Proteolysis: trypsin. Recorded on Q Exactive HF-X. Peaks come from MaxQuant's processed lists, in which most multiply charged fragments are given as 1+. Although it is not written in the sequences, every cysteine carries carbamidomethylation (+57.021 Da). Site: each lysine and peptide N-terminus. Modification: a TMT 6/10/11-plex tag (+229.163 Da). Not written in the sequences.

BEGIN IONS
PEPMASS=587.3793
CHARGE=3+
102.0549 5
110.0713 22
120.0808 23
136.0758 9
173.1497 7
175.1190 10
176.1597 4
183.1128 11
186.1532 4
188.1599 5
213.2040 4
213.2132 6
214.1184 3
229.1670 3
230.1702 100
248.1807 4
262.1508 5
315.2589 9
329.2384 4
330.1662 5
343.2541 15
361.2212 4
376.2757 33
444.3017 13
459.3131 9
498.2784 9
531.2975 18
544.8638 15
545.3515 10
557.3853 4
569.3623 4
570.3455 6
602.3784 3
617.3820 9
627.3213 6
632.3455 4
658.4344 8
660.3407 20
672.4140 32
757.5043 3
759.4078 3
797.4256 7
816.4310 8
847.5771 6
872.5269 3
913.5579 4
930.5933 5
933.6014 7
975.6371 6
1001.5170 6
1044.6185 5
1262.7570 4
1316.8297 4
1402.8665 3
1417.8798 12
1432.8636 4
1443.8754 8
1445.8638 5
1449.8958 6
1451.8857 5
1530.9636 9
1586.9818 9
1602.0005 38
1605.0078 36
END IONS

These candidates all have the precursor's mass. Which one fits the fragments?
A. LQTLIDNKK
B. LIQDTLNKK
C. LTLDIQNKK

Choice C (LTLDIQNKK). The counts of b and y ions that match are 5 for A, 5 for B and 12 for C.

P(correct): 0.99
Peak assignments: 230.1702 [whole tag] | 376.2757 [y1] | 672.4140 [b4] | 343.2541 [b1] | 544.8638 [y5²⁺] | 444.3017 [b2] | 1417.8798 [y8] | 315.2589 [a1] | 975.6371 [y4] | 847.5771 [y3] | 330.1662 [TLD internal] | 557.3853 [b3] | 1316.8297 [y7] | 913.5579 [b6] | 602.3784 [y6²⁺]